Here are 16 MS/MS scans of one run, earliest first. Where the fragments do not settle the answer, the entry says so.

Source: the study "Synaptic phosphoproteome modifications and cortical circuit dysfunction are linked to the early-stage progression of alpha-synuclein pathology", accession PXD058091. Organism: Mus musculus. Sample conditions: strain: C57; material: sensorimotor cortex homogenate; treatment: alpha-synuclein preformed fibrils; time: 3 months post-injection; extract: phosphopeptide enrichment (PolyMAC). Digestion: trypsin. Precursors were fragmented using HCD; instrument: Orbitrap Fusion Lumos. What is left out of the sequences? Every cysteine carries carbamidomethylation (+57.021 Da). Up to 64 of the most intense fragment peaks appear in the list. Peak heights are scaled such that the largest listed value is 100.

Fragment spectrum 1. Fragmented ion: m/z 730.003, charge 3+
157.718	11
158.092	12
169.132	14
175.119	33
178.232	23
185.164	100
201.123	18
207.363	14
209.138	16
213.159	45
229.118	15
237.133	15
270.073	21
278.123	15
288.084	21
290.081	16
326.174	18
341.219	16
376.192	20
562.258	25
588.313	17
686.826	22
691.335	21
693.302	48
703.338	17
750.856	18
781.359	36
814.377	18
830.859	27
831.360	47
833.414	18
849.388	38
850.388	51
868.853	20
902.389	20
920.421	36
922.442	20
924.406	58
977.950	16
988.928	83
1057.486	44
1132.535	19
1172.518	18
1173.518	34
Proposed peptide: LVEWCEAKDHAGVMGESNR (confident, 99%)
Order not fixed by the main ion series: L1-V2, E3-W4, E6-K8, G12-V13, G15-E16, S17-N18
Ions assigned: 158.092 is y1-17 | 175.119 is y1 | 185.164 is a2 | 213.159 is b2 | 376.192 is y3 | 562.258 is y5 | 693.302 is y6 | 750.856 is y14^2 | 830.859 is y15^2 | 831.360 is y15^2 M+1 | 849.388 is y8 | 920.421 is y9 | 1057.486 is y10 | 1172.518 is y11

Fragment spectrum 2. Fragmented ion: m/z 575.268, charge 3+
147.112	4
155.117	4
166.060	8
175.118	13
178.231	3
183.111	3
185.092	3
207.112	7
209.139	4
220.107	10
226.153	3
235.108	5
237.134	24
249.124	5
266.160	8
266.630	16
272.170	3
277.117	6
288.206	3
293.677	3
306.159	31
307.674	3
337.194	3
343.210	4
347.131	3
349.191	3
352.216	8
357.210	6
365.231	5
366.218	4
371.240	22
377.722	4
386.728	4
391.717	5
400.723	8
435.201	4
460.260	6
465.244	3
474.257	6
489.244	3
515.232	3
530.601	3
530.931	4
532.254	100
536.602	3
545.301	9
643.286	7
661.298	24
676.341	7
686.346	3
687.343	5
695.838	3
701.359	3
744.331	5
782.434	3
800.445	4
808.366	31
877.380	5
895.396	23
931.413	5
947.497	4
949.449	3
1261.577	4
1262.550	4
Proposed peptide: VHKPSS[Phospho]LSFEPEMR (possible, 50%); alternatively VHKPS[Phospho]SLSFEPEMR (possible, 45%)
Too few site-determining ions to place the modification firmly.
Protein's organism: Mus musculus
Ions assigned, assuming the first: 175.118 is y1 | 185.092 is PS internal | 207.112 is SF-28 internal | 209.139 is a2 | 226.153 is KP internal | 235.108 is SF internal | 237.134 is b2 | 249.124 is FE-28 internal | 266.160 is HK internal | 266.630 is y4^2 | 277.117 is FE internal | 306.159 is y2 | 365.231 is b3 | 435.201 is y3 | 515.232 is y4-17 | 532.254 is y4 | 643.286 is y5-18 | 661.298 is y5 | 744.331 is y12^2 | 808.366 is y6 | 877.380 is y7-18 | 895.396 is y7 | 1261.577 is y11-98

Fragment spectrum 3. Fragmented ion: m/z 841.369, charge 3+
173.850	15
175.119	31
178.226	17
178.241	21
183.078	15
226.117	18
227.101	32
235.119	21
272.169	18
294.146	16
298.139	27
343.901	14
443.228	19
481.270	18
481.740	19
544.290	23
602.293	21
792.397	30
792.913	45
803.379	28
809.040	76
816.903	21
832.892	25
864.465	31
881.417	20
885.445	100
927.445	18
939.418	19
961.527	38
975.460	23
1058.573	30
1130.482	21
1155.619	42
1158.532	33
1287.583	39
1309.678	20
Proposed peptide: MNSGT[Phospho]PPPS[Phospho]PSGPPPPPAPQPQAR (possible, 40%); alternatively MNS[Phospho]GTPPPS[Phospho]PSGPPPPPAPQPQAR (unlikely, 15%); alternatively MNSGTPPPS[Phospho]PS[Phospho]GPPPPPAPQPQAR (unlikely, 15%); alternatively MNSGT[Phospho]PPPSPS[Phospho]GPPPPPAPQPQAR (unlikely, 10%); alternatively another sequence or form (unlikely, 20%)
Too few site-determining ions to place the modification firmly.
Ions assigned, assuming the first: 175.119 is y1 | 481.270 is y9^2 | 864.465 is y8 | 961.527 is y9 | 1058.573 is y10 | 1130.482 is y22-17^2 | 1155.619 is y11 | 1309.678 is y13

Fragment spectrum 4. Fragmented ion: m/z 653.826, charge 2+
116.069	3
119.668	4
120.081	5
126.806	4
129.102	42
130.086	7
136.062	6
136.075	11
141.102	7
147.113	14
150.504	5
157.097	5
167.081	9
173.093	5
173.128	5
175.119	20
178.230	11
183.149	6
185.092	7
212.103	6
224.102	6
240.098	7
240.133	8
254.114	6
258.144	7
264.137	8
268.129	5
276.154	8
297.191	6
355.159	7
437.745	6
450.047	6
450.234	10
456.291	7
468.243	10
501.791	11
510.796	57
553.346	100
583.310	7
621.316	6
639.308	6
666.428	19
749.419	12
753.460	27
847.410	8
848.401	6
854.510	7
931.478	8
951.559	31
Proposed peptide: TSS[Phospho]PTSLPPLAR (probable, 90%)
Protein's organism: Mus musculus
Order not fixed by the main ion series: T1-S3, P9-A11
Ions assigned: 175.119 is y1 | 355.159 is b4-98 | 456.291 is y4 | 510.796 is y10-98^2 | 553.346 is y5 | 666.428 is y6 | 753.460 is y7 | 854.510 is y8 | 951.559 is y9

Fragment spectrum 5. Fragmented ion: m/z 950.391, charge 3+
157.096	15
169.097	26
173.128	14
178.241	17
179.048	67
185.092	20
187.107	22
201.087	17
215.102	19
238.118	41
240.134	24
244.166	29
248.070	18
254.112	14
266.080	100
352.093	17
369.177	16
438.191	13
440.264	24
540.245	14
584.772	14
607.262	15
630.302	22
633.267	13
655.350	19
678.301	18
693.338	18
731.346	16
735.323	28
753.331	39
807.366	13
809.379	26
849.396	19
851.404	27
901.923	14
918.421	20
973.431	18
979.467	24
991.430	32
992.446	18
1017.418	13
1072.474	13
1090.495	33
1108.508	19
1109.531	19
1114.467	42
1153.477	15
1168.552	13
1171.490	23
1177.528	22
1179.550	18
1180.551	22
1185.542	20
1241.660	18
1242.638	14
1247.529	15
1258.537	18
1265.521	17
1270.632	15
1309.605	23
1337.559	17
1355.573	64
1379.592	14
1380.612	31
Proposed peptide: S[Phospho]RTLSQSSES[Phospho]GTLPSGPPGHTMEVSC (unlikely, 15%); alternatively S[Phospho]RTLSQSSESGT[Phospho]LPSGPPGHTMEVSC (unlikely, 15%); alternatively S[Phospho]RTLSQS[Phospho]SESGTLPSGPPGHTMEVSC (unlikely, 15%); alternatively S[Phospho]RTLSQSS[Phospho]ESGTLPSGPPGHTMEVSC (unlikely, 10%); alternatively another sequence or form (possible, 45%)
Too few site-determining ions to place the modification firmly.
Ions assigned, assuming the first: 179.048 is y1 | 248.070 is y2-18 | 266.080 is y2 | 440.264 is b4-98 | 607.262 is b5-18 | 655.350 is b6-98 | 678.301 is y13^2 | 735.323 is b6-18 | 753.331 is b6 | 1017.418 is y9 | 1114.467 is y10 | 1153.477 is y11-18 | 1171.490 is y11 | 1258.537 is y12 | 1337.559 is y13-18 | 1355.573 is y13

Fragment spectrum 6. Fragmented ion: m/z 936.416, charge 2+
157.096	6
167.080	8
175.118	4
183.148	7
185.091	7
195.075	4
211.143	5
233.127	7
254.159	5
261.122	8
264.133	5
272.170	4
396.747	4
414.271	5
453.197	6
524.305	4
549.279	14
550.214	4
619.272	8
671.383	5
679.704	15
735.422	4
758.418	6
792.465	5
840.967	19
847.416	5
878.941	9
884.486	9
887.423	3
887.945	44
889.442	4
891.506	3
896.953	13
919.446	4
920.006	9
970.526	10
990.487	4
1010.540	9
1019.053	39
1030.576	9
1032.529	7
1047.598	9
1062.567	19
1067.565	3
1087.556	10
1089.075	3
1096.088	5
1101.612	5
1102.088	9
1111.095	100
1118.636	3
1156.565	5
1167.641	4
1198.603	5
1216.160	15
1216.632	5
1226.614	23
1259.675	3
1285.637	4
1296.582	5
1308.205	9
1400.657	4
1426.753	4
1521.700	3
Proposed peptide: PYIDES[Phospho]PTMSPQLSAR (probable, 90%)
Protein's organism: Mus musculus
Order not fixed by the main ion series: P1-Y2, I3-S6, P11-A15
Ions assigned: 175.118 is y1 | 233.127 is a2 | 261.122 is b2 | 619.272 is y11-17^2 | 671.383 is y6 | 758.418 is y7 | 887.423 is prec-98^2 | 889.442 is y8 | 990.487 is y9 | 1087.556 is y10 | 1156.565 is y11-98 | 1285.637 is y12-98 | 1400.657 is y13-98

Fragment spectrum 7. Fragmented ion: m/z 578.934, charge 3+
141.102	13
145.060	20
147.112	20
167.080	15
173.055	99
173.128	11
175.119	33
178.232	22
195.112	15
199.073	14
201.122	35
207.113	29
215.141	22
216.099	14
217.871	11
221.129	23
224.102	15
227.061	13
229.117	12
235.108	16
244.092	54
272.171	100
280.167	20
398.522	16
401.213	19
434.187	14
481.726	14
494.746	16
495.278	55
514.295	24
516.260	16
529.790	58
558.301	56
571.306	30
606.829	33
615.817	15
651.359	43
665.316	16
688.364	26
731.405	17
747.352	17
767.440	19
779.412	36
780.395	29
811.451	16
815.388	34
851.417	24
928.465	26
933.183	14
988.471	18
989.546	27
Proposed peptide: DGAYATS[Phospho]PLQHLEPR (confident, 98%)
Protein's organism: Mus musculus
Order not fixed by the main ion series: D1-G2, Y4-S7, P8-L9
Ions assigned: 145.060 is a2 | 173.055 is b2 | 175.119 is y1 | 207.113 is AY-28 internal | 216.099 is a3 | 235.108 is AY internal | 244.092 is b3 | 272.171 is y2 | 401.213 is y3 | 495.278 is y8^2 | 514.295 is y4 | 529.790 is y9-98^2 | 651.359 is y5 | 779.412 is y6 | 989.546 is y8

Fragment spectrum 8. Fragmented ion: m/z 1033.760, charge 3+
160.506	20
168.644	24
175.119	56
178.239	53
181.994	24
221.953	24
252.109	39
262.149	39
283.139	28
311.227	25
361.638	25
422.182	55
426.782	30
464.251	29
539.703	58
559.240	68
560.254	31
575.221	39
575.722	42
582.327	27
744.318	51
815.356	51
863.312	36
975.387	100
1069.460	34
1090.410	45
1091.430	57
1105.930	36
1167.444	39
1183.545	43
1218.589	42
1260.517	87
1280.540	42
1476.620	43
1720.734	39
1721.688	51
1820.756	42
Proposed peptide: HNS[Phospho]FDTVNTALVEDSEGLDCAGQHCSR (likely, 75%); alternatively HNSFDT[Phospho]VNTALVEDSEGLDCAGQHCSR (unlikely, 20%)
Too few site-determining ions to place the modification firmly.
Protein's organism: Mus musculus
Ions assigned, assuming the first: 175.119 is y1 | 252.109 is b2 | 262.149 is y2 | 422.182 is y3 | 539.703 is b9-18^2 | 559.240 is y4 | 575.221 is b10-18^2 | 575.722 is b10-17^2 | 744.318 is y6 | 815.356 is y7 | 863.312 is b7-18 | 975.387 is y8 | 1069.460 is b10-98 | 1090.410 is y9 | 1167.444 is b10 | 1260.517 is y11 | 1280.540 is b11

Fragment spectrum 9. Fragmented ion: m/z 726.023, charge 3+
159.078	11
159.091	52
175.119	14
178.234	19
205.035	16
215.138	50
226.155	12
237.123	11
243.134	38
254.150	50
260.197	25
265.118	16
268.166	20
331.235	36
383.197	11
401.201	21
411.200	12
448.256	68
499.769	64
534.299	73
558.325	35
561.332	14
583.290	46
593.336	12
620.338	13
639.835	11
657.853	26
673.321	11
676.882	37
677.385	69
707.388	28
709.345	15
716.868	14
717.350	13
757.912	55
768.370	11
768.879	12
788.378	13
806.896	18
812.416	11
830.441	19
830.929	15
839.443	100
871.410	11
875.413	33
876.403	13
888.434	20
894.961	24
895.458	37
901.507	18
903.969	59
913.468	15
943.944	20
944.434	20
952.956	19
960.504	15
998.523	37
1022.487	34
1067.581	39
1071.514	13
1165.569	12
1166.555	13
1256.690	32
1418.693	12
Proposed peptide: GTIEYTVESRDS[Phospho]LNSIALK (possible, 45%); alternatively GTIEYTVESRDSLNS[Phospho]IALK (unlikely, 35%); alternatively GTIEYTVES[Phospho]RDSLNSIALK (unlikely, 20%)
Too few site-determining ions to place the modification firmly.
Protein's organism: Mus musculus
Ions assigned, assuming the first: 159.078 is b2 | 254.150 is b3-18 | 260.197 is y2 | 331.235 is y3 | 383.197 is b4-18 | 401.201 is b4 | 593.336 is y11-98^2 | 657.853 is y12-98^2 | 707.388 is y13-98^2 | 717.350 is b13-98^2 | 757.912 is y14-98^2 | 806.896 is y14^2 | 839.443 is y15-98^2 | 875.413 is b8-18 | 888.434 is y15^2 | 903.969 is y16-98^2 | 943.944 is y16-18^2 | 944.434 is y16-17^2 | 952.956 is y16^2 | 960.504 is y17-98^2 | 1022.487 is y9-18

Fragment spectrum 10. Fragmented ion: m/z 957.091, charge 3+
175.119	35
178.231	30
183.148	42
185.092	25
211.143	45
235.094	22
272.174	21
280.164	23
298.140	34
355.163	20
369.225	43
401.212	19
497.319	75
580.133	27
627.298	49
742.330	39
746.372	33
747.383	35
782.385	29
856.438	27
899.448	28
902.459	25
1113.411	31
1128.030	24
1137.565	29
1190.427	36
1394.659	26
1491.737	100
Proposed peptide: QGS[Phospho]DEWGGPAELAPGEAGPGWQDKPPR (probable, 90%)
Protein's organism: Mus musculus
Order not fixed by the main ion series: Q1-A13, P14-D23
Ions assigned: 175.119 is y1 | 272.174 is y2 | 298.140 is PAE internal | 355.163 is GPAE internal | 369.225 is y3 | 497.319 is y4 | 580.133 is b5-17 | 746.372 is y14^2 | 1491.737 is y14

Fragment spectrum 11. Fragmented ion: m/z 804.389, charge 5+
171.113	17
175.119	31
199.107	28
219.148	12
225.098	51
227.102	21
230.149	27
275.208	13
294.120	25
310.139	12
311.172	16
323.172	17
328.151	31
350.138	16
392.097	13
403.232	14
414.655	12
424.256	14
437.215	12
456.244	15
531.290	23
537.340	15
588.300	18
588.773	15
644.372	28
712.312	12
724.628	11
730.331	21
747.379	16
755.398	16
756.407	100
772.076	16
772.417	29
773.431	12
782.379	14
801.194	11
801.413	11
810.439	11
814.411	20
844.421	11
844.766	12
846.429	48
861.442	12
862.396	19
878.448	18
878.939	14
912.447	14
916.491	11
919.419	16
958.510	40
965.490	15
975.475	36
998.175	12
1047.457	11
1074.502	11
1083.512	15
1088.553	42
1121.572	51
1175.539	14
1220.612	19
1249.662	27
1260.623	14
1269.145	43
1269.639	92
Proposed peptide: SHS[Phospho]PTHTPTPETKPPTEDELHQQIKYWQIQLDR (probable, 90%)
Protein's organism: Mus musculus
Order not fixed by the main ion series: S1-H2, P4-T7, P8-T9, P10-K13, P15-I24, W27-Q28, L31-D32
Ions assigned: 175.119 is y1 | 225.098 is b2 | 294.120 is b3-98 | 310.139 is TPE-18 internal | 328.151 is TPE internal | 392.097 is b3 | 403.232 is y3 | 414.655 is b7^2 | 424.256 is TKPP internal | 437.215 is PTHT internal | 456.244 is PETK internal | 531.290 is y4 | 644.372 is y5 | 730.331 is b7-98 | 755.398 is y6-17 | 846.429 is y20^3 | 958.510 is y7 | 998.175 is y24^3 | 1121.572 is y8 | 1220.612 is y19^2 | 1249.662 is y9 | 1260.623 is y20-17^2 | 1269.145 is y20^2 | 1269.639 is y20^2 M+1

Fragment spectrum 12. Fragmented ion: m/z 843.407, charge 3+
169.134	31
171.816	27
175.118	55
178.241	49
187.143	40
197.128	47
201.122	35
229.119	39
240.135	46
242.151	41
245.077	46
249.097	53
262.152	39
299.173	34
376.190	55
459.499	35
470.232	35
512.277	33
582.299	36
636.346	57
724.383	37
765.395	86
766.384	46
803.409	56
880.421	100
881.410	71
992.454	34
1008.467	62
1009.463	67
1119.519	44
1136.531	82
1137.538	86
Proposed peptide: GLS[Phospho]VEKQDLQTLQQDEFLNSR (probable, 85%); alternatively GLSVEKQDLQT[Phospho]LQQDEFLNSR (unlikely, 5%)
Too few site-determining ions to place the modification firmly.
Protein's organism: Mus musculus
Order not fixed by the main ion series: G1-L12, F17-L18
Ions assigned, assuming the first: 175.118 is y1 | 240.135 is b3-98 | 262.152 is y2 | 376.190 is y3 | 636.346 is y5 | 765.395 is y6 | 880.421 is y7 | 1008.467 is y8 | 1009.463 is y8 M+1 | 1119.519 is y9-17 | 1136.531 is y9 | 1137.538 is y9 M+1

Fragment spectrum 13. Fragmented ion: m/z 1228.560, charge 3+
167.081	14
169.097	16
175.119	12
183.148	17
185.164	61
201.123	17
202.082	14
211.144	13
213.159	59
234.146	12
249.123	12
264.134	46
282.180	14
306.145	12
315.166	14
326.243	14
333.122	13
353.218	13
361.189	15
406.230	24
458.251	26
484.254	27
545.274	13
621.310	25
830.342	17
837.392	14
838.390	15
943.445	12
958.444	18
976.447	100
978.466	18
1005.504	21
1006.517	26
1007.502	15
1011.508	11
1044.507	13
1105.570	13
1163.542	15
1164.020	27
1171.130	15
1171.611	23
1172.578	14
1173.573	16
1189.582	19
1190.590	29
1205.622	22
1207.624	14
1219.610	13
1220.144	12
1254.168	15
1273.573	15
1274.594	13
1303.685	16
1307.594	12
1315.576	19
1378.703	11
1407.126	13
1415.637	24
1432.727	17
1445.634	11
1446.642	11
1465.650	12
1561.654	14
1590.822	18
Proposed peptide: VILSNMVSISSEPFGHLVDDGDIS[Phospho]DPEEHHAEK (likely, 80%); alternatively another sequence or form (unlikely, 20%)
Ions assigned: 185.164 is a2 | 213.159 is b2 | 315.166 is LSN internal | 326.243 is b3 | 333.122 is SNM internal | 484.254 is y4 | 621.310 is y5 | 958.444 is y8-18 | 976.447 is y8 | 1273.573 is y11-98 | 1445.634 is y13-98 | 1446.642 is y13-98 M+1

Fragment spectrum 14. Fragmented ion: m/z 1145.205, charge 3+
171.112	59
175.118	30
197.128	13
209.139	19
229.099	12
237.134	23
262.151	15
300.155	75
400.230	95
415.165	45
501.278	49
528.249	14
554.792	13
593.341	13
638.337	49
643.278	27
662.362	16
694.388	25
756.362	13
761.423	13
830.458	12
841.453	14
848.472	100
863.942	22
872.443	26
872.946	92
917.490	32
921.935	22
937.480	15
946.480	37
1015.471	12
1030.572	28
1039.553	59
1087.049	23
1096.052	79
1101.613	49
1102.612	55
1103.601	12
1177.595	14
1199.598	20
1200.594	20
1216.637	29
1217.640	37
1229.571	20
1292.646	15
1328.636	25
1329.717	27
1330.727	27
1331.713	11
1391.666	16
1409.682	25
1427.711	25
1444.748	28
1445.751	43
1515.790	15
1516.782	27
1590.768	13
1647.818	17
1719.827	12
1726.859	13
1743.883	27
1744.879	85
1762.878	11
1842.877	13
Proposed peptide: HVPASAVVSSAMNSAPVLGTS[Phospho]PSS[Phospho]PTFTFALSR (possible, 55%); alternatively HVPASAVVSSAMNSAPVLGT[Phospho]SPSS[Phospho]PTFTFALSR (unlikely, 10%); alternatively HVPASAVVSS[Phospho]AMNSAPVLGTSPSS[Phospho]PTFTFALSR (unlikely, 5%); alternatively another sequence or form (unlikely, 30%)
Too few site-determining ions to place the modification firmly.
Ions assigned, assuming the first: 175.118 is y1 | 209.139 is a2 | 237.134 is b2 | 262.151 is y2 | 554.792 is y10-98^2 | 593.341 is y5 | 662.362 is b7 | 694.388 is y6 | 761.423 is b8 | 830.458 is b9-18 | 841.453 is y7 | 848.472 is b9 | 917.490 is b10-18 | 1039.553 is y9 | 1292.646 is y12-98 | 1391.666 is b15-18 | 1409.682 is b15
Looks chimeric with: WGEAGAEYVVESTGVFTTMEK/2 at m/z 1146.03, with 756.362 is y6 | 1229.571 is y11 | 1328.636 is y12 | 1427.711 is y13 | 1590.768 is y14

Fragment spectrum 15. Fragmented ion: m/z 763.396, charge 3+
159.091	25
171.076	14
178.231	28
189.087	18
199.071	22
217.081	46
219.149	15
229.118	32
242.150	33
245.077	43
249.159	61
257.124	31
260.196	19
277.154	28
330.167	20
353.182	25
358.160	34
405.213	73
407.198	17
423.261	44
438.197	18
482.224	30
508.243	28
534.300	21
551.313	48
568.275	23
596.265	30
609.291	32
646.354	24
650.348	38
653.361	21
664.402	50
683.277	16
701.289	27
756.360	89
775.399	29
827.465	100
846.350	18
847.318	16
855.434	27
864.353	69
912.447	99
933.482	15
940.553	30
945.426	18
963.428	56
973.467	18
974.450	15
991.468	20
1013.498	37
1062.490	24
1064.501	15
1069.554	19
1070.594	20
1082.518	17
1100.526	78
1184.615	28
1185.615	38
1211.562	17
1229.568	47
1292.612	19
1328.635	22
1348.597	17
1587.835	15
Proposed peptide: YLQQLESEIDELYIQYIK (confident, 99%)
Protein's organism: Mus musculus
Order not fixed by the main ion series: Y1-L2, Q4-L5, S7-E8, D10-E11, I17-K18
Ions assigned: 249.159 is a2 | 260.196 is y2 | 277.154 is b2 | 330.167 is LES internal | 358.160 is EID internal | 405.213 is b3 | 423.261 is y3 | 551.313 is y4 | 568.275 is YIQY internal | 646.354 is b5 | 664.402 is y5 | 775.399 is b6 | 827.465 is y6 | 933.482 is y15-18^2 | 940.553 is y7 | 973.467 is b8-18 | 974.450 is b8-17 | 991.468 is b8 | 1184.615 is y9 | 1185.615 is y9 M+1
Looks chimeric with: WGEAGAEYVVESTGVFTTMEK/3 at m/z 764.36, with 407.198 is y3 | 508.243 is y4 | 609.291 is y5 | 701.289 is b7 | 756.360 is y6 | 864.353 is b8 | 912.447 is y8 | 1013.498 is y9 | 1062.490 is b10 | 1100.526 is y10 | 1229.568 is y11 | 1328.635 is y12

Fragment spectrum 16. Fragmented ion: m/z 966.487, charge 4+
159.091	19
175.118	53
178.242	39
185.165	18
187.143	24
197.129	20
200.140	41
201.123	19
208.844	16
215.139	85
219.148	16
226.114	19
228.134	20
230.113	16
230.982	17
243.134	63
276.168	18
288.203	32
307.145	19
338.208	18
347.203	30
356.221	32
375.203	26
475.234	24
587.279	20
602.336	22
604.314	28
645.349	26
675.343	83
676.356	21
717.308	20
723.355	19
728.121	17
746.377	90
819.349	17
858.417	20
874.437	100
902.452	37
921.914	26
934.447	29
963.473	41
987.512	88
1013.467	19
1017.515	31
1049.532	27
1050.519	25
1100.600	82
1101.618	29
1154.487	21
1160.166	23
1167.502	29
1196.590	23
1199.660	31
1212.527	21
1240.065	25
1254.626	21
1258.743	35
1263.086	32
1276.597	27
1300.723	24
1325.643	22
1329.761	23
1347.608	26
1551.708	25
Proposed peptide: ELIVDAEDTWIRLEGLSENTDYTVLLQAAQEATR (probable, 90%)
Protein's organism: Mus musculus
Order not fixed by the main ion series: E1-L2, V4-Y22, Q30-E31
Ions assigned: 159.091 is W immonium | 175.118 is y1 | 201.123 is LS internal | 215.139 is a2 | 230.113 is y4-17^2 | 243.134 is b2 | 276.168 is y2 | 338.208 is b3-18 | 347.203 is y3 | 356.221 is b3 | 587.279 is y5-17 | 604.314 is y5 | 675.343 is y6 | 746.377 is y7 | 874.437 is y8 | 987.512 is y9 | 1100.600 is y10 | 1199.660 is y11 | 1300.723 is y12